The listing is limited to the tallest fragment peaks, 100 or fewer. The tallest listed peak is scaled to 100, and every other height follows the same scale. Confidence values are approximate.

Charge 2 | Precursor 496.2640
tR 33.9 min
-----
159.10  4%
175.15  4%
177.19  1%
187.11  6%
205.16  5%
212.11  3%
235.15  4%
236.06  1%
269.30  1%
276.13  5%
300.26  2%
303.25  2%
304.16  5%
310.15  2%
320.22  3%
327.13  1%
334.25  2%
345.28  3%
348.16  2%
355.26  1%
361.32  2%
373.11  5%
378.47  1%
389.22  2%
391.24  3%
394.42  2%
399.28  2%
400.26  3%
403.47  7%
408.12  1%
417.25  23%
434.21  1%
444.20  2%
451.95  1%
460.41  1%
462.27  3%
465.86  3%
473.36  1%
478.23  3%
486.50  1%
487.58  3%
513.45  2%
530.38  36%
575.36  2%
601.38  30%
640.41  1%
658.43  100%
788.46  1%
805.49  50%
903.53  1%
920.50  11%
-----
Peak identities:
159.10 → a2+
175.15 → y1+
187.11 → b2+
304.16 → y2+
373.11 → b4-H2O+
391.24 → b4+
400.26 → y3-NH3+
403.47 → y7++
417.25 → y3+
444.20 → b5-H2O+
462.27 → b5+
530.38 → y4+
601.38 → y5+
658.43 → y6+
805.49 → y7+
920.50 → y8+
Match: ADFGALLER, probability 99%
Modified residues: none
Formula: C44H70N12O14
Precursor mass error: +0.0 ppm
Explained intensity: 81%
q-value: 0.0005
Precursor neutral mass: 990.513 Da

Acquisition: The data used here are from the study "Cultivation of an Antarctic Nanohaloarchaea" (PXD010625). Experimental condition: run type: fraction series; organism: Candidatus Nanohaloarchaeum antarcticus with Halorubrum lacusprofundi (enrichment co-culture); material: cells (whole cell protein extract); extract: SDS-PAGE gel slice, in-gel trypsin digest; fraction: gel slice 175-315 kDa. The sample was digested using trypsin. Acquired on Orbitrap Fusion Lumos. Fragment masses are of low resolution, good to about 0.5 m/z.